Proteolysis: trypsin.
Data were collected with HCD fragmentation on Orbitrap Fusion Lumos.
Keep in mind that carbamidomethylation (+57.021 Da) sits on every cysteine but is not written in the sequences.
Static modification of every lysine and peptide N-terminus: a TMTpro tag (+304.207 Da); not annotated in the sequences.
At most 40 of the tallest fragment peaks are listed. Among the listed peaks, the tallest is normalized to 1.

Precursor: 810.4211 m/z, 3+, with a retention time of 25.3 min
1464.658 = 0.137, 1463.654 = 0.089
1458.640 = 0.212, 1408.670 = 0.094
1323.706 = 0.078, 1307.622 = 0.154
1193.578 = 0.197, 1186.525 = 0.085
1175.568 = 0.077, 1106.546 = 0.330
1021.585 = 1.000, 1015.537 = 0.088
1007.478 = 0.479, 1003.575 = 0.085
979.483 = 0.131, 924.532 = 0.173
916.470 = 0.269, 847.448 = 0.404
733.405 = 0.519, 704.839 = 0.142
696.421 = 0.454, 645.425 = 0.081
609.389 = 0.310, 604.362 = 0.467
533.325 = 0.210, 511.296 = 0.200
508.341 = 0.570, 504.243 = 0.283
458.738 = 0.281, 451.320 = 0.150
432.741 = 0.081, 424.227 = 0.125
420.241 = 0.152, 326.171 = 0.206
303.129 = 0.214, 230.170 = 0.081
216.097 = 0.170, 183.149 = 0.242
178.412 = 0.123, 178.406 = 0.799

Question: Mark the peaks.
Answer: 451.320 [y1] | 508.341 [y2] | 609.389 [y3] | 696.421 [y4] | 924.532 [y6] | 1021.585 [y7] | 511.296 [y7 2+] | 1323.706 [y10] | 420.241 [b1] | 533.325 [b2] | 604.362 [b3] | 733.405 [b4] | 847.448 [b5] | 1007.478 [b6] | 1106.546 [b7] | 1193.578 [b8] | 1307.622 [b9] | 1408.670 [b10] | 1003.575 [y7-H2O] | 1175.568 [b8-H2O] | 979.483 [a6] | 216.097 [internal NT] | 303.129 [internal SNT] | 326.171 [internal PID]

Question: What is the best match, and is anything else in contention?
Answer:
1. DLAENCVSNTPIDSTGK (confidence 99%)